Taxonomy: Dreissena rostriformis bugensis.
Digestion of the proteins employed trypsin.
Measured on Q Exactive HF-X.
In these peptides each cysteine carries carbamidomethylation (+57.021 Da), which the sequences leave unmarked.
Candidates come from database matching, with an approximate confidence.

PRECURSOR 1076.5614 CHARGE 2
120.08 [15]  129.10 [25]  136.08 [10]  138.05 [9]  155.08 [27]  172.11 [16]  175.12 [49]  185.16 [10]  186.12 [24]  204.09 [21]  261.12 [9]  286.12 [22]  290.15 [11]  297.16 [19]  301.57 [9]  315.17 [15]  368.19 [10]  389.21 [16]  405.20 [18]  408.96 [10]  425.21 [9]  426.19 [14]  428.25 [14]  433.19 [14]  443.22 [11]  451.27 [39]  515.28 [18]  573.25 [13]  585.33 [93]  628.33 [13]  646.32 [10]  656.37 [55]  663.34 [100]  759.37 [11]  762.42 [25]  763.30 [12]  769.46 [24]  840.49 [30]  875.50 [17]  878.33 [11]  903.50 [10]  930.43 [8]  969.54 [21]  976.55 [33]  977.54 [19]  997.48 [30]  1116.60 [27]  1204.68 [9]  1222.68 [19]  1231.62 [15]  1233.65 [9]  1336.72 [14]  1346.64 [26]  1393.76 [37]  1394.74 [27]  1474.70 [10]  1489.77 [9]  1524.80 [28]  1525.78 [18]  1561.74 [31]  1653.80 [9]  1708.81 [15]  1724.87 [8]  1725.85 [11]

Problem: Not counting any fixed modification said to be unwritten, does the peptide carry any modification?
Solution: Modifications to report: none.

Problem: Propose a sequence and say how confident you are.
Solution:
1) GKELAEMGNFVTLVPDLYR - 99%

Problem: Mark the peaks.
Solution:
120.08,immonium F
136.08,immonium Y
175.12,y1
186.12,b2
297.16,b3-H2O
315.17,b3
428.25,b4
451.27,y3
628.33,b6
646.32,y5-NH3
663.34,y5
759.37,b7
762.42,y6
875.50,y7
930.43,b9
976.55,y8
1204.68,y10-H2O
1222.68,y10
1336.72,y11
1393.76,y12
1489.77,b14
1524.80,y13
1653.80,y14
1724.87,y15

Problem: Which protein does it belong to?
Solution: Dienelactone hydrolase domain-containing protein (DPMN_126088, A0A9D4JTM3, Dreissena polymorpha), residues 47 to 65.

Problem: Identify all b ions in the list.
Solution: b2, b3, b4, b6, b7, b9 and b14.

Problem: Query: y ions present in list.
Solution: y1, y3, y5, y6, y7, y8, y10, y11, y12, y13, y14 and y15.

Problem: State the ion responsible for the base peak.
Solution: m/z 663.34 is y5: the last 5 residues (PDLYR), charge 1+.